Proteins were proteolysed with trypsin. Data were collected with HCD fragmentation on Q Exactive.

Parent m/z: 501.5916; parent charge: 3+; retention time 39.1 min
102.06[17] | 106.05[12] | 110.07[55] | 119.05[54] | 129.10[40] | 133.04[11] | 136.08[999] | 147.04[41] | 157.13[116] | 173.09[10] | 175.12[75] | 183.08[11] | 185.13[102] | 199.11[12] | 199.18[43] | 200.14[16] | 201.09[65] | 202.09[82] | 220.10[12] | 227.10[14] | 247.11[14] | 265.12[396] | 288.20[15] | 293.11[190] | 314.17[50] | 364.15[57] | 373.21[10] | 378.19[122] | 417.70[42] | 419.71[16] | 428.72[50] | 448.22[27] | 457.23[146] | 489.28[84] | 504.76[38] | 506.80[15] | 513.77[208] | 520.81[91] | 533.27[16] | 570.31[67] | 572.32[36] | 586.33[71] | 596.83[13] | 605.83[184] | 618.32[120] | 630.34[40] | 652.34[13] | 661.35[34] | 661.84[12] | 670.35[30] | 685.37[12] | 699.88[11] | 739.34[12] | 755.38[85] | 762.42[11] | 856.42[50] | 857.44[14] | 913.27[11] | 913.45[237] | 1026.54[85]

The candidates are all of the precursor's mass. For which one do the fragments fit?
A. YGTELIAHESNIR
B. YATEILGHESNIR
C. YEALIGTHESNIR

Best fit: C
How many b and y ions does each candidate match? 7 for A, 7 for B and 17 for C.

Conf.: 99%
Assigned peaks:
175.12: y1+
288.20: y2+
489.28: y4+
618.32: y5+
755.38: y6+
378.19: y6++
856.42: y7+
428.72: y7++
913.45: y8+
457.23: y8++
1026.54: y9+
513.77: y9++
570.31: y10++
605.83: y11++
670.35: y12++
293.11: b2+
364.15: b3+
419.71: y7-H2O++
448.22: y8-H2O++
504.76: y9-H2O++
596.83: y11-H2O++
661.35: y12-H2O++
661.84: y12-NH3++
265.12: a2+
157.13: internal AL-CO
173.09: internal EA-CO
183.08: internal EA-H2O
185.13: internal AL
201.09: internal EA
314.17: internal EAL
102.06: imm. E
110.07: imm. H
136.08: imm. Y